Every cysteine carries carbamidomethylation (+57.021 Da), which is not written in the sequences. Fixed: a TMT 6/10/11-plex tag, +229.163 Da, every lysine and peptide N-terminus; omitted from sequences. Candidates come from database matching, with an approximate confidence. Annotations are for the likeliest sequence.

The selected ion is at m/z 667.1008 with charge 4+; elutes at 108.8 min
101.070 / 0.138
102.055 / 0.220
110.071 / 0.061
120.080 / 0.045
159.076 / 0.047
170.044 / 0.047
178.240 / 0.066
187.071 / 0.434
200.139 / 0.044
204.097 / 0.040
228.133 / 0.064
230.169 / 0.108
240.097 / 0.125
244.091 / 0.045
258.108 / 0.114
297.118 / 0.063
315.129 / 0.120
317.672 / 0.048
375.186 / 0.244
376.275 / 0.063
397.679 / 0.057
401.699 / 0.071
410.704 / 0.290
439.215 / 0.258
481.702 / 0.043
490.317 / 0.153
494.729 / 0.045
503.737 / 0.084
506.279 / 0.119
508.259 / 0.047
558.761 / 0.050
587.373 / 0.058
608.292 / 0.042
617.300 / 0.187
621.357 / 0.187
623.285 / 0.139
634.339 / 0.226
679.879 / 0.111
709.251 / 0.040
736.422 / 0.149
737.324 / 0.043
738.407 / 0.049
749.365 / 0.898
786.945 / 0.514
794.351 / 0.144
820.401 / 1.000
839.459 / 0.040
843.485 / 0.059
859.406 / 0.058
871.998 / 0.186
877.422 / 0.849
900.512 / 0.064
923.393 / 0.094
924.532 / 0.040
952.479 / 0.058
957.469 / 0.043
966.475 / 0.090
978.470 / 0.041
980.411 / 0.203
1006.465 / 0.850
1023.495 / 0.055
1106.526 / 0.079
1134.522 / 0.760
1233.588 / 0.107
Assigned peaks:
| m/z | ion |
|---|---|
| 376.275 | y1 |
| 490.317 | y2 |
| 621.357 | y3 |
| 679.879 | y9++ |
| 736.422 | y10++ |
| 786.945 | y11++ |
| 843.485 | y12++ |
| 871.998 | y13++ |
| 508.259 | b2 |
| 623.285 | b3 |
| 737.324 | b4 |
| 794.351 | b5 |
| 923.393 | b6 |
| 980.411 | b7 |
| 966.475 | b15++ |
| 957.469 | b15-H2O++ |
| 244.091 | internal GEG |
| 102.055 | imm. E |
| 110.071 | imm. H |
| 120.080 | imm. F |
| 230.169 | cleaved tag |
Leading candidate: YDDNGEGITLFRPSHLMNK (prob. 99%)
Modifications: only the fixed ones
Elemental formula: C112[13C]8H187N29[15N]2O35S
Calculated mass: 2664.3736 Da
Mass error: +0.2 ppm
Intensity explained: 25%
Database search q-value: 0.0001
Protein match: Protein disulfide-isomerase (PDIA3, A0ABI8ACP4)
Precursor neutral mass: 2664.374 Da

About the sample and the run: The sample material stems from Felis catus. Sample details: material: kidney cortex. Proteins were cut into peptides with trypsin. What were the spectra measured on? Orbitrap Fusion Lumos.